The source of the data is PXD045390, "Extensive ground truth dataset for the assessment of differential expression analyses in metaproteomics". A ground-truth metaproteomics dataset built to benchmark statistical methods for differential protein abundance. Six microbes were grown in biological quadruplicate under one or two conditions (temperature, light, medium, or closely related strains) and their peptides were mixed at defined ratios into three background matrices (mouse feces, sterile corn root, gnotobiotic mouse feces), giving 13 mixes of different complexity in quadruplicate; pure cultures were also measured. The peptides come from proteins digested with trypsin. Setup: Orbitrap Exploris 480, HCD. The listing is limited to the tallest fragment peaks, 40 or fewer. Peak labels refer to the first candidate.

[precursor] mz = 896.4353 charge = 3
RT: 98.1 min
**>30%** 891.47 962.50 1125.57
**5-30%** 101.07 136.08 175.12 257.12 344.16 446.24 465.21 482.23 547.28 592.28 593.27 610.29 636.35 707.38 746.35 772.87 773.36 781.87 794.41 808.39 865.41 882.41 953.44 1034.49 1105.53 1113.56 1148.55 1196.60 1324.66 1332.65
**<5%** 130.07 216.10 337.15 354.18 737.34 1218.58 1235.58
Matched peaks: a1+ (101.07) | immonium Y (136.08) | y1+ (175.12) | int. SQ (216.10) | int. QQ (257.12) | b3-NH3+ (337.15) | int. SQQ (344.16) | b3+ (354.18) | y9++ (446.24) | b4-NH3+ (465.21) | b4+ (482.23) | b5-H2O+ (592.28) | b5-NH3+ (593.27) | b5+ (610.29) | y6+ (636.35) | y7+ (707.38) | y8+ (794.41) | b7+ (808.39) | b8+ (865.41) | y9+ (891.47) | y10+ (962.50) | y11+ (1125.57) | b10+ (1148.55) | y12+ (1196.60) | b11+ (1235.58) | y13+ (1324.66)
Sequence: QPQQQPTGPWSQQAYAPSAGGSFLR, near certain, 99%
Mods: none | Calculated mass: 2686.2888 Da | Share of listed intensity explained: 79% | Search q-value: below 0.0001